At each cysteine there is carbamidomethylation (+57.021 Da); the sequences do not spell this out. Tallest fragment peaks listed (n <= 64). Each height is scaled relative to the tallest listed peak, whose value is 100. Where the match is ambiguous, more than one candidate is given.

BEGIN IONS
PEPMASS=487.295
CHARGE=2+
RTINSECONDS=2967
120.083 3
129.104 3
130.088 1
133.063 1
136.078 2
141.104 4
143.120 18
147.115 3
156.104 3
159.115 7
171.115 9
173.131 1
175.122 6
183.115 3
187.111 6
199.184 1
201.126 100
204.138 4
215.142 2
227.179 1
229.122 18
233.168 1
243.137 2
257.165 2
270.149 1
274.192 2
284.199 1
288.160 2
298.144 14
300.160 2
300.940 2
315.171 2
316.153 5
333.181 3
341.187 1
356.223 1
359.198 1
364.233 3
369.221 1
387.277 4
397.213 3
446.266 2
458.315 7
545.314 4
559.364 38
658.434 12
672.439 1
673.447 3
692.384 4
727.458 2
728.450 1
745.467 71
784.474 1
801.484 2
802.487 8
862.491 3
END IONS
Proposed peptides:
1. DISVTAIVR (prob. 99%)
Modified residues: none
Formula: C42H76N12O14
Backbone bonds with an ion: 7 of 8
Source protein: NAD(P)-dependent oxidoreductase (BTBSAS_10138, A0A1D2LC33)
Position in protein: 24-32
Order taken from the database: D1-I2
Peaks accounted for: 175.122 [y1], 274.192 [y2], 387.277 [y3], 458.315 [y4], 559.364 [y5], 658.434 [y6], 745.467 [y7], 229.122 [b2], 316.153 [b3], 257.165 [y2-NH3], 727.458 [y7-H2O], 364.233 [y7-H2O(2+)], 298.144 [b3-H2O], 397.213 [b4-H2O], 201.126 [a2], 288.160 [a3], 159.115 [internal SV-CO], 187.111 [internal SV], 284.199 [internal AIV], 359.198 [internal SVTA]
Another precursor seems to contribute: AVELLLEGK, charge 2, m/z 486.30; its peaks: 147.115 [y1], 171.115 [b2], 204.138 [y2], 300.160 [b3], 333.181 [y3], 446.266 [y4], 672.439 [y6], 801.484 [y7]

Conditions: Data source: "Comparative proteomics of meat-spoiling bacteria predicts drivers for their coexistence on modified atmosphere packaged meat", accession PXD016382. Sample conditions: material: bacterial cells; medium: meat simulation medium; time: exponential growth phase. Digestion enzyme: trypsin. Spectra were acquired by HCD fragmentation; the instrument was Q Exactive HF-X.